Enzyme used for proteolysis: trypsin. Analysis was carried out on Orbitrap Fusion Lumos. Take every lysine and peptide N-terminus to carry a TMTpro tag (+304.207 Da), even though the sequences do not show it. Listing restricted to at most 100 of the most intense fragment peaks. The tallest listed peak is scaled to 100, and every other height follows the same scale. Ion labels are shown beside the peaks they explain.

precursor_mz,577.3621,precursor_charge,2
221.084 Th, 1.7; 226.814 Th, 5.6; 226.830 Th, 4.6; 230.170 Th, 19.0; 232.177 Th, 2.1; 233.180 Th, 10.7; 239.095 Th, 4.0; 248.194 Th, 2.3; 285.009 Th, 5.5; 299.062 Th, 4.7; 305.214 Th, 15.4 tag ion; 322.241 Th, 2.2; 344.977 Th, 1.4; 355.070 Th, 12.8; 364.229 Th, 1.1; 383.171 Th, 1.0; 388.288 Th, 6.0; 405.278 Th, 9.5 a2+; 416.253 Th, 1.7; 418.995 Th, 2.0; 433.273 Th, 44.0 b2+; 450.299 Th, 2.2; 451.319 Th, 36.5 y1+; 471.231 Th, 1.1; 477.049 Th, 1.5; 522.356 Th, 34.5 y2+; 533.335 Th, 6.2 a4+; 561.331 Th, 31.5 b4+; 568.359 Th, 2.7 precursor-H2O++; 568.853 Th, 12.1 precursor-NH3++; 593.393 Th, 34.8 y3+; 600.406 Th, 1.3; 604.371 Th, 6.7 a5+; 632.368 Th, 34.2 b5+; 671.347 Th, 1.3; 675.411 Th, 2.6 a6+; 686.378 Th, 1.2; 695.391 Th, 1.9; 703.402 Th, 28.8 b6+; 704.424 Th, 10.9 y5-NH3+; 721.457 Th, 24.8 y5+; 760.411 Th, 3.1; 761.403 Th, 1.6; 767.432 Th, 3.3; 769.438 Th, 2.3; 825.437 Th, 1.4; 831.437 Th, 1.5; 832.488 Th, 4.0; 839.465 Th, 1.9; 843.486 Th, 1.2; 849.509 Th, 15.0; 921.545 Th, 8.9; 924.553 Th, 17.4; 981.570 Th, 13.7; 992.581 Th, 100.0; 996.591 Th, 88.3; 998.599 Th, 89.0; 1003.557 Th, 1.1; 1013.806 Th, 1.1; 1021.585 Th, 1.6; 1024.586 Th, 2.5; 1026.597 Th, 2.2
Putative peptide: GAAGAAK, 80% or other, 20%